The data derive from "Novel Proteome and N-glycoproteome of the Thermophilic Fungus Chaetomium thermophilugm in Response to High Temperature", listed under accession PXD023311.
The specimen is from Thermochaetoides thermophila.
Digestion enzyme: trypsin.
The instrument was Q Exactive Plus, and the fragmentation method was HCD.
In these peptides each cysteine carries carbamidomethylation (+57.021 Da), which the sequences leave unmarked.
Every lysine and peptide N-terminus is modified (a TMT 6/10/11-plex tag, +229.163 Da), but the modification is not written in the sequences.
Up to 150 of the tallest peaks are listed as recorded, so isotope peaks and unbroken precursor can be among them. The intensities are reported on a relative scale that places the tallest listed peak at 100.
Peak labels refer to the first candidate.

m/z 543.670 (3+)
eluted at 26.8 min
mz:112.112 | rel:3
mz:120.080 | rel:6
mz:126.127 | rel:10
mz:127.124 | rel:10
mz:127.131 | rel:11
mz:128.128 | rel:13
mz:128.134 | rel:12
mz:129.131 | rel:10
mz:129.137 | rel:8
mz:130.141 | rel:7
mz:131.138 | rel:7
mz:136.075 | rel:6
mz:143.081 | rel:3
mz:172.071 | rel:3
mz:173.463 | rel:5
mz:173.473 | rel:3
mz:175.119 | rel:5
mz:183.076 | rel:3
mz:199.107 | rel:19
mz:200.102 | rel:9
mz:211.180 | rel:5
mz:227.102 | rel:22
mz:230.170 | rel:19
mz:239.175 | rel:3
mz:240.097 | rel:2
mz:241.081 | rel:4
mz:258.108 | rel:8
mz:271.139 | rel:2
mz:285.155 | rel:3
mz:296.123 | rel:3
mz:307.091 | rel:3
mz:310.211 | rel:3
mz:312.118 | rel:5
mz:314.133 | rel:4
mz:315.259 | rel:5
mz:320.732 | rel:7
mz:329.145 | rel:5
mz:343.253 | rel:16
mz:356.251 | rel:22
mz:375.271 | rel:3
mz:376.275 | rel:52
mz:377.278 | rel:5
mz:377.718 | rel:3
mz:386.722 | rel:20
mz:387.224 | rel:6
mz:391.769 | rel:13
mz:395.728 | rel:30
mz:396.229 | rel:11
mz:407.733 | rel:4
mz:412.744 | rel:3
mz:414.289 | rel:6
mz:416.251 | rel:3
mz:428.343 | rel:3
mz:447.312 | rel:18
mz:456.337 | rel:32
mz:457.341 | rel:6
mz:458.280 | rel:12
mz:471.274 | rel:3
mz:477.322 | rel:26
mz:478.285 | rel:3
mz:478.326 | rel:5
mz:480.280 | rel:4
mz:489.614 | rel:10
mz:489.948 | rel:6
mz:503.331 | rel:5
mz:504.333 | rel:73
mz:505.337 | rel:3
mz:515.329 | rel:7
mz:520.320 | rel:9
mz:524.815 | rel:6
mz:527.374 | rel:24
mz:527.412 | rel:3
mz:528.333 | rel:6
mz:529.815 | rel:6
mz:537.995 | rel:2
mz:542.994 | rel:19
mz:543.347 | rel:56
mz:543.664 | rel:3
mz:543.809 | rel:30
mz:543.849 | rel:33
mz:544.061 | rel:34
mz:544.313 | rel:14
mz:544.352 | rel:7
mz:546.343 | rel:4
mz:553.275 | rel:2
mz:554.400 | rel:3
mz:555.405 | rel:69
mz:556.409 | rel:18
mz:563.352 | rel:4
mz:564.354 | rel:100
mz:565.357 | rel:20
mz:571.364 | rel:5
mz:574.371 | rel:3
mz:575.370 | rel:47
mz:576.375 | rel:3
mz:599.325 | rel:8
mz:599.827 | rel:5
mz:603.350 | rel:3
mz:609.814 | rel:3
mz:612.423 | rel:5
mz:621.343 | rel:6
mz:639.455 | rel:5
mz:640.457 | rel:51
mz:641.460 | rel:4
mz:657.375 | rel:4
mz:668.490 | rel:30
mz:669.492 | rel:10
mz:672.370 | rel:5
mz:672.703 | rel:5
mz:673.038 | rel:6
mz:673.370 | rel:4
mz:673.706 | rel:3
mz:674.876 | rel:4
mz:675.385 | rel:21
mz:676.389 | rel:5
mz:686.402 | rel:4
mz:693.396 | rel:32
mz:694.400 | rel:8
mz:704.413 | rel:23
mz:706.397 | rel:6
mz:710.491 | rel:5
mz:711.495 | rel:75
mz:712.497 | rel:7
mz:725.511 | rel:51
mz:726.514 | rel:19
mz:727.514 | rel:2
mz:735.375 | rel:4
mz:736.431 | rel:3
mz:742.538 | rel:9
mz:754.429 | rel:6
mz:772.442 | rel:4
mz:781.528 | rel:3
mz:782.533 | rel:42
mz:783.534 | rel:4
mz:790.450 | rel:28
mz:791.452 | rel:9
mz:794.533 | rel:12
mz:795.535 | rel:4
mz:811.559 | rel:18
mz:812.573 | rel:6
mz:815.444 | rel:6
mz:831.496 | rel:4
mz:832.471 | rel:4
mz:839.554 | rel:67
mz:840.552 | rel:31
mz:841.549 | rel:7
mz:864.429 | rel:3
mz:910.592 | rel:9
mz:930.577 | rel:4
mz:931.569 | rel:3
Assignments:
y1 +K 376.28
y2 +T 477.32
y3 +S 564.35
y4 +E 693.40
y5 +P 790.45
y5++ 395.73
b1 +L 343.25
b2 +L 456.34
b3 +V 555.41
b4 +L 668.49
b5 +G 725.51
b6 +N 839.55
y3-H2O 546.34
y4-H2O 675.39
y5-H2O 772.44
y5-H2O++ 386.72
a1 315.26
a2 428.34
a3 527.41
a6 811.56
parent-NH3+++ 538.00
int. GN 172.07
int. PE-CO 199.11
int. PE 227.10
int. LGN 285.16
int. PES-H2O 296.12
int. PES 314.13
cleaved tag 230.17
reporter ion 126.13
reporter ion 127.12
reporter ion 127.13
reporter ion 128.13
reporter ion 128.13
reporter ion 129.13
reporter ion 129.14
reporter ion 130.14
reporter ion 131.14
y1 isotope 377.28
y5-H2O++ isotope 387.22
y5++ isotope 396.23
b2 isotope 457.34
y2 isotope 478.33
b3 isotope 556.41
y3 isotope 565.36
b4 isotope 669.49
y4-H2O isotope 676.39
y4 isotope 694.40
b5 isotope 726.51
b5 2nd isotope 727.51
y5 isotope 791.45
b6 isotope 840.55
b6 2nd isotope 841.55
Potential peptides:
  LLVLGNPESTK 99%
PTMs: only the fixed ones
Calculated mass: 1627.9915 Da
Matched intensity: 49%
Bonds covered: 10 of 10
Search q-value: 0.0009
Taxon: Chaetomium thermophilum
Order not fixed by the main ion series: none